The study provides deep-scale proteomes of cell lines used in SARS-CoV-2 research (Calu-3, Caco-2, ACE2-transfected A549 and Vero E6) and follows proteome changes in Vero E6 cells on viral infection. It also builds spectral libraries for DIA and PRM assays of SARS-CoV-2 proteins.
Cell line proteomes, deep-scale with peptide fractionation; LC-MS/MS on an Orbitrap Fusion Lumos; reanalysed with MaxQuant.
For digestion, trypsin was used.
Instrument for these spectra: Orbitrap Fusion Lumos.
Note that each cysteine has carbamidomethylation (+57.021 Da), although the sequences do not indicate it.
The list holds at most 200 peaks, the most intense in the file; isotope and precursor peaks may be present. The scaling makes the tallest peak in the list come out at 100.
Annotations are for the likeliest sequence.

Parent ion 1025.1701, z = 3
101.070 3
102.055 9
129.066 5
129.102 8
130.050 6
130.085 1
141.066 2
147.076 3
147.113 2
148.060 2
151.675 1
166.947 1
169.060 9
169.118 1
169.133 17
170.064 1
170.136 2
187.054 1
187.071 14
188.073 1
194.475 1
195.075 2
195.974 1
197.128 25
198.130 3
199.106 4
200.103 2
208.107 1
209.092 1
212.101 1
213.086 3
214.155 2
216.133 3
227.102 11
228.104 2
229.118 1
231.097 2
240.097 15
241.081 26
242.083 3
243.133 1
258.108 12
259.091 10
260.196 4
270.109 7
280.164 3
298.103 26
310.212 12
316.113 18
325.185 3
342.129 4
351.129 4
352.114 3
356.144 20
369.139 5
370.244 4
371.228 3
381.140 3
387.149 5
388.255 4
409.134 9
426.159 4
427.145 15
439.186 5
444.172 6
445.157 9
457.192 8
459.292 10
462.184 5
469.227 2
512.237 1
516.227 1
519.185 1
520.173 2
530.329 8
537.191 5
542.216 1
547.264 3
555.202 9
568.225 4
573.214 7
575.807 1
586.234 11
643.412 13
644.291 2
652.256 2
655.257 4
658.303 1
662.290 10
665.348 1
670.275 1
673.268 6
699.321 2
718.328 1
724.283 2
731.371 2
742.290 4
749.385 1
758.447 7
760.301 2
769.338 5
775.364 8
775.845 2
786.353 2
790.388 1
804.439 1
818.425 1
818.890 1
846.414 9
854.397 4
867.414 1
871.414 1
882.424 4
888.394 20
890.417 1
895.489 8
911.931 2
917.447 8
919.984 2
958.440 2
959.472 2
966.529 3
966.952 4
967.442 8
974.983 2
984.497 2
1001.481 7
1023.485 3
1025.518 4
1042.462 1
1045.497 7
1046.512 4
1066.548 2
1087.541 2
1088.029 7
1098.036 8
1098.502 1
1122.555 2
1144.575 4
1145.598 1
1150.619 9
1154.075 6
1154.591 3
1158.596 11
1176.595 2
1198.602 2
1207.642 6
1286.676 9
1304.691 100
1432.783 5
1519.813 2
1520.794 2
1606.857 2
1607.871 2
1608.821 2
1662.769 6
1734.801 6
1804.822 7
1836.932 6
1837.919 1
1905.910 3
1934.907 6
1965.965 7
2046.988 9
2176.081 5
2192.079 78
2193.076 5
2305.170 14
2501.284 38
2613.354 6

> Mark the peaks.
101.07  Imm-Q
102.06  a1
129.10  y1-18
130.09  y1-17
147.11  y1
169.06  b2-18
169.13  internal PV-28
170.06  b2-18 iso1
170.14  internal PV-28 iso1
187.07  b2
188.07  b2 iso1
197.13  internal PV
198.13  internal PV iso1
199.11  internal PE-28
200.10  internal AQ
209.09  internal PE-18
213.09  internal ET-18
216.13  internal SK
227.10  internal PE
228.10  internal PE iso1
229.12  internal DL
231.10  internal ET
240.10  internal EQ-18
241.08  internal EE-18
242.08  internal EE-18 iso1
258.11  internal EQ
259.09  internal EE
260.20  y2
298.10  b3-18
310.21  internal PVL
316.11  b3
325.19  internal QPV
356.14  internal PEE
369.14  internal EEQ-18
370.24  y3-18
371.23  y3-17
387.15  internal EEQ
388.26  y3
427.15  b4-18
444.17  internal GEEQ
445.16  b4
457.19  internal PEET
459.29  y4
469.23  internal LPEE
530.33  y5
547.26  internal PGPSAH
555.20  b5-18
573.21  b5
586.23  internal PEETE
643.41  y6
652.26  b6-18
665.35  internal PVLPEE
673.27  internal PEETES
758.45  y7
769.34  b7
882.42  b8
966.53  y9
974.98  y19-17^2+
1087.54  y21-18^2+
1088.03  y21-17^2+
1144.58  y22-17^2+
1150.62  y11
1207.64  y12
1286.68  y13-18
1304.69  y13
1432.78  y14
1519.81  y15
1606.86  y16
1607.87  y16 iso1
1836.93  y18
2192.08  y21
2193.08  y21 iso1
2305.17  y22
2501.28  y24

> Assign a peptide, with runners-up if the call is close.
EGEEQPVLPEETESSKPGPSAHDLAAQLK (firm)

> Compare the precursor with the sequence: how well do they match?
The calculated m/z is 1025.1702, so the error is -0.1 ppm.